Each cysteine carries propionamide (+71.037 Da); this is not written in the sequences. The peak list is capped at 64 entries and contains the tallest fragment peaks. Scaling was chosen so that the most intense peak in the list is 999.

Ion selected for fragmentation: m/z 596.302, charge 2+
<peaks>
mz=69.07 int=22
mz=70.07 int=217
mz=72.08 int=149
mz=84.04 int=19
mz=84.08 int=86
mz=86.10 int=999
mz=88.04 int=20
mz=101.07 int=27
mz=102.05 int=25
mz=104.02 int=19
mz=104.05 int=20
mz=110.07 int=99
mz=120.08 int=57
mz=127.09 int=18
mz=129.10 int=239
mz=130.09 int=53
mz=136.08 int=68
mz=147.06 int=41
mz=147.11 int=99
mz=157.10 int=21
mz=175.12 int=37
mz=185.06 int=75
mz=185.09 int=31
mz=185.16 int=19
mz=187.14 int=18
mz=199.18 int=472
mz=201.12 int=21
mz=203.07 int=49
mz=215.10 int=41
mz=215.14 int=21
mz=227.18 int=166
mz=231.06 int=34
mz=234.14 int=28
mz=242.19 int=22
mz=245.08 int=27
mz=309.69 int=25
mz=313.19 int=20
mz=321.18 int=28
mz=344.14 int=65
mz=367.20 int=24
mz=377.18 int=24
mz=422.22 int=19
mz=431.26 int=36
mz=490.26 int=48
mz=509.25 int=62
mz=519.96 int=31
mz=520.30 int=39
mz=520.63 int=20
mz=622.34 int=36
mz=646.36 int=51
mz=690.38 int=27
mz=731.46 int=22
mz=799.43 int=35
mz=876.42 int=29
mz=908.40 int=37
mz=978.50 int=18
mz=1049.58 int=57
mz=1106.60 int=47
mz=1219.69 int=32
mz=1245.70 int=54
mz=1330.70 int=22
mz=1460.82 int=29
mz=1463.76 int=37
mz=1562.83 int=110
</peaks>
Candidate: LLGPCMDIMK
ID confidence: 0.90
Mods: only the fixed ones
Calculated mass: 1190.5862 Da
Matched intensity: 54%
Protein match: cAMP-dependent protein kinase type II-alpha regulatory subunit (PRKAR2A, P13861)
Position in protein: 370-379
Identified fragments: 70.07 [Imm-P] | 84.08 [Imm-K-17] | 86.10 [Imm-L/I] | 88.04 [Imm-D] | 104.05 [Imm-M] | 129.10 [y_1-18] | 130.09 [y_1-17] | 147.11 [y_1] | 199.18 [a_2] | 227.18 [b_2] | 908.40 [y_7]
Probable co-eluting peptide: IIVDELKQEVISTSSK/3 at m/z 597.00, with 234.14 [y_2] | 321.18 [y_3] | 422.22 [y_4] | 509.25 [y_5] | 622.34 [y_6] | 1106.60 [y_10] | 1219.69 [y_11] | 1463.76 [y_13] | 1562.83 [y_14]

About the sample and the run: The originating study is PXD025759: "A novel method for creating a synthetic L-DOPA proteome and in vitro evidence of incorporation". The sample analysed here came from Homo sapiens. Conditions of this sample: strain: SH-SY5Y; material: cell lysate tryptic digest (pooled, untreated cells); treatment: none (unconverted control digest); dose: none. Proteolysis: trypsin. Spectra from Q Exactive.